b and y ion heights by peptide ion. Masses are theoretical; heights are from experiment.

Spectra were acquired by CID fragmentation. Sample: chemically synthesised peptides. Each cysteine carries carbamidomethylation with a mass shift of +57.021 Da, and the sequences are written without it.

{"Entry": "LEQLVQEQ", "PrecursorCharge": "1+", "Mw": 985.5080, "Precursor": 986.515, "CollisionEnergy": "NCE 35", "productMz": [371.19, 404.18, 484.28, 503.25, 583.34, 616.33, 711.40, 744.39, 840.45, 873.43], "relInt": [9, 13, 10, 11, 54, 6, 37, 15, 100, 1], "ion": ["b3+", "y3+", "b4+", "y4+", "b5+", "y5+", "b6+", "y6+", "b7+", "y7+"]}

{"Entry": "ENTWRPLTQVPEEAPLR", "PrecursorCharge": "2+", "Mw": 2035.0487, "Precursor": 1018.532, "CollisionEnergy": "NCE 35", "productMz": [385.26, 456.29, 585.34, 687.32, 753.43, 811.43, 846.47, 897.46, 910.50, 954.01, 998.51, 1038.56, 1126.56, 1139.61, 1225.63, 1252.69, 1322.69, 1349.74, 1451.73, 1580.77, 1651.81, 1861.94], "relInt": [6, 60, 34, 26, 6, 36, 15, 19, 13, 100, 9, 6, 6, 11, 30, 2, 2, 83, 34, 45, 17, 6], "ion": ["y3+", "y4+", "y5+", "b5+", "y13++", "y7+", "y14++", "b7+", "y8+", "y16++", "b8+", "y9+", "b9+", "y10+", "b10+", "y11+", "b11+", "y12+", "b12+", "b13+", "b14+", "b16+"]}

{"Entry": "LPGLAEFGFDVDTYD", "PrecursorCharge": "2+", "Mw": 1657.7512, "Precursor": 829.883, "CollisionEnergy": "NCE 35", "productMz": [297.11, 398.16, 452.29, 513.18, 581.33, 612.25, 727.28, 728.40, 785.42, 931.37, 932.49, 1047.51, 1078.44, 1146.58, 1261.61, 1362.66], "relInt": [29, 14, 7, 36, 21, 7, 43, 36, 21, 21, 57, 29, 21, 100, 29, 86], "ion": ["y2+", "y3+", "b5+", "y4+", "b6+", "y5+", "y6+", "b7+", "b8+", "y8+", "b9+", "b10+", "y9+", "b11+", "b12+", "b13+"]}

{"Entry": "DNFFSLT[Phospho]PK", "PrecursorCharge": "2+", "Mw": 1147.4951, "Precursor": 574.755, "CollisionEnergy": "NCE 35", "productMz": [230.08, 244.17, 269.64, 313.15, 377.15, 386.69, 425.18, 460.22, 517.24, 524.21, 538.26, 611.25, 625.30, 724.33, 772.36, 905.34, 919.43, 1002.40], "relInt": [47, 18, 1, 2, 37, 2, 100, 12, 29, 26, 22, 4, 65, 21, 81, 3, 51, 2], "ion": ["b2+", "y2+", "y4++", "y5++", "b3+", "y6++", "y3+", "y7++", "y8++", "b4+", "y4+", "b5+", "y5+", "b6+", "y6+", "b7+", "y7+", "b8+"]}

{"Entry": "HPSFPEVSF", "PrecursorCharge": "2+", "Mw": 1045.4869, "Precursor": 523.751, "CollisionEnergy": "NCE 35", "productMz": [166.09, 235.12, 253.12, 352.19, 397.70, 441.21, 469.22, 481.23, 578.28, 695.31, 794.38, 812.38, 881.42], "relInt": [25, 9, 63, 8, 12, 49, 12, 1, 14, 15, 100, 2, 53], "ion": ["y1+", "b2+", "y2+", "y3+", "b7++", "b8++", "b4+", "y4+", "y5+", "b6+", "b7+", "y7+", "b8+"]}

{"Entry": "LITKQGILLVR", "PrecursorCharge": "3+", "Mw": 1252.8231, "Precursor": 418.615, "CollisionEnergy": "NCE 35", "productMz": [227.18, 228.66, 250.68, 274.19, 377.74, 387.27, 434.29, 500.36, 514.33, 570.88, 641.40, 754.48], "relInt": [10, 1, 5, 5, 6, 10, 3, 14, 100, 3, 2, 3], "ion": ["b2+", "b4++", "y4++", "y2+", "b7++", "y3+", "b8++", "y4+", "y9++", "y10++", "b6+", "b7+"]}

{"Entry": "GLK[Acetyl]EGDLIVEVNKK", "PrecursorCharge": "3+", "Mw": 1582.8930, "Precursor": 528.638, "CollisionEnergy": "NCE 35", "productMz": [171.11, 341.22, 358.72, 415.26, 470.26, 471.80, 484.28, 488.32, 557.83, 617.36, 622.35, 642.31, 707.40, 716.43, 755.39, 868.48], "relInt": [3, 13, 2, 2, 3, 42, 1, 2, 14, 3, 60, 1, 100, 4, 3, 2], "ion": ["b2+", "b3+", "y6++", "y7++", "b4+", "y8++", "b9++", "y4+", "y10++", "y5+", "y11++", "b6+", "y12++", "y6+", "b7+", "b8+"]}

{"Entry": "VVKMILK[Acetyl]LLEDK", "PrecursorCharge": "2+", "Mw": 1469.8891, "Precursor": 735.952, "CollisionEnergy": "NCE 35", "productMz": [262.14, 327.24, 342.73, 391.18, 458.28, 504.27, 507.32, 571.36, 605.39, 617.35, 636.88, 684.45, 686.42, 787.46, 854.55, 900.54, 967.64, 1013.62, 1080.72, 1144.66, 1209.76, 1272.76, 1324.79], "relInt": [9, 3, 1, 11, 17, 16, 1, 14, 1, 20, 100, 14, 12, 30, 17, 46, 18, 52, 31, 62, 20, 15, 12], "ion": ["y2+", "b3+", "b6++", "y3+", "b4+", "y4+", "y8++", "b5+", "b10++", "y5+", "y10++", "b6+", "y11++", "y6+", "b7+", "y7+", "b8+", "y8+", "b9+", "y9+", "b10+", "y10+", "b11+"]}

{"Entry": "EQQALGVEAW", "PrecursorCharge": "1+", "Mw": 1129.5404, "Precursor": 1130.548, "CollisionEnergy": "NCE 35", "productMz": [457.20, 561.27, 570.29, 627.31, 674.35, 726.38, 745.39, 855.42, 873.45, 926.46], "relInt": [2, 3, 13, 6, 16, 46, 8, 45, 7, 100], "ion": ["b4+", "y5+", "b5+", "b6+", "y6+", "b7+", "y7+", "b8+", "y8+", "b9+"]}

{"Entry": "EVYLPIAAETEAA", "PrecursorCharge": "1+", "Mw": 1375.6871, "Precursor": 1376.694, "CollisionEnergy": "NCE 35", "productMz": [602.32, 662.30, 715.40, 786.44, 857.48, 872.44, 985.52, 986.52, 1087.57, 1148.58, 1216.61, 1287.65], "relInt": [2, 2, 4, 10, 16, 29, 11, 26, 23, 5, 71, 100], "ion": ["b5+", "y7+", "b6+", "b7+", "b8+", "y9+", "y10+", "b9+", "b10+", "y11+", "b11+", "b12+"]}

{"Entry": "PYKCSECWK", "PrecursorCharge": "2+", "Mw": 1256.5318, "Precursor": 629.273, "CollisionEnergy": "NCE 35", "productMz": [261.12, 333.19, 389.22, 493.22, 499.22, 549.25, 556.22, 580.75, 622.27, 709.30, 765.32, 869.33, 925.35, 997.42, 1111.43, 1160.49], "relInt": [14, 5, 11, 24, 60, 11, 7, 49, 6, 28, 16, 100, 8, 65, 15, 9], "ion": ["b2+", "y2+", "b3+", "y3+", "y7++", "b4+", "b8++", "y8++", "y4+", "y5+", "b6+", "y6+", "b7+", "y7+", "b8+", "y8+"]}